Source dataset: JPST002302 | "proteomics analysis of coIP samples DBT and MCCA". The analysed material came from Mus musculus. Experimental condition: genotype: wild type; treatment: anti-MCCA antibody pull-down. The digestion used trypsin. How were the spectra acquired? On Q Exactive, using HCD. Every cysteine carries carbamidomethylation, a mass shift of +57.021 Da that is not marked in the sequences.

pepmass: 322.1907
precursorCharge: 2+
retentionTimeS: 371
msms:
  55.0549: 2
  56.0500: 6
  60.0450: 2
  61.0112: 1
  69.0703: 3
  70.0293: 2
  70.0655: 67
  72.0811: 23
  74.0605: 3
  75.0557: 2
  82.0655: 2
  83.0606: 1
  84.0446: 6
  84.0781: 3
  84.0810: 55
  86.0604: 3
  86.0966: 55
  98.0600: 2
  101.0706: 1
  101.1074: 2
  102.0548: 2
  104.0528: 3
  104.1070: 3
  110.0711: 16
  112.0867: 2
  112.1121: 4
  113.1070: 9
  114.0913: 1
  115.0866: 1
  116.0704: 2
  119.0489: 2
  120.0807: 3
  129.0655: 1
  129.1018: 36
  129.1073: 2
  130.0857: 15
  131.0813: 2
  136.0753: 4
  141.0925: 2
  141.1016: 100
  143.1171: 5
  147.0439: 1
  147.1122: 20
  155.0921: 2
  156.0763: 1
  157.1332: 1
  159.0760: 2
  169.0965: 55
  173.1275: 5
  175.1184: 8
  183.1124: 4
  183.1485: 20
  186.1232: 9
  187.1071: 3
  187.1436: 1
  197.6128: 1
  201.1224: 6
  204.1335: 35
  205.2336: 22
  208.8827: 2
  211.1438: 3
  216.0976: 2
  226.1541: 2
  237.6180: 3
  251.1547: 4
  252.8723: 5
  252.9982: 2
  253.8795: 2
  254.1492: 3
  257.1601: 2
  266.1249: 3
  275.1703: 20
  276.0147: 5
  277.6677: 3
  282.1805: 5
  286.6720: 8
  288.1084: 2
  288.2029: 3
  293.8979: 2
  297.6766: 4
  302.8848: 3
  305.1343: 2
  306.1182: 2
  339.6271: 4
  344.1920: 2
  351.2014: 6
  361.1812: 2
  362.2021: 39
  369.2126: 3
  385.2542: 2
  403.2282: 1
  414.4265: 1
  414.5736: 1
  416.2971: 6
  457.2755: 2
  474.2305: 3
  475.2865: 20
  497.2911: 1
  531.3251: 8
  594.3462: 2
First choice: [+26.0157]-AALSAGK, probability 0.85
Modifications: an acetaldehyde adduct on the N-terminus | Theoretical neutral mass: 642.3701 Da | Cleavages seen: 6 of 6 | Precursor neutral mass: 642.367 Da | Residues whose order the peaks leave open: none
Ions assigned: 147.1122 = y1 | 204.1335 = y2 | 275.1703 = y3 | 362.2021 = y4 | 475.2865 = y5 | 98.0600 = b1 | 169.0965 = b2 | 282.1805 = b3 | 369.2126 = b4 | 129.1018 = y1-H2O | 130.0857 = y1-NH3 | 186.1232 = y2-H2O | 187.1071 = y2-NH3 | 257.1601 = y3-H2O | 344.1920 = y4-H2O | 457.2755 = y5-H2O | 351.2014 = b4-H2O | 70.0655 = a1 | 141.1016 = a2 | 101.0706 = internal-AG-CO | 129.0655 = internal-AG | 131.0813 = internal-SA-CO | 159.0760 = internal-SA | 173.1275 = internal-LS-CO | 183.1124 = internal-LS-H2O | 201.1224 = internal-LS | 216.0976 = internal-SAG | 60.0450 = imm. S | 84.0810 = imm. K-NH3 | 86.0966 = imm. L/I | 101.1074 = imm. K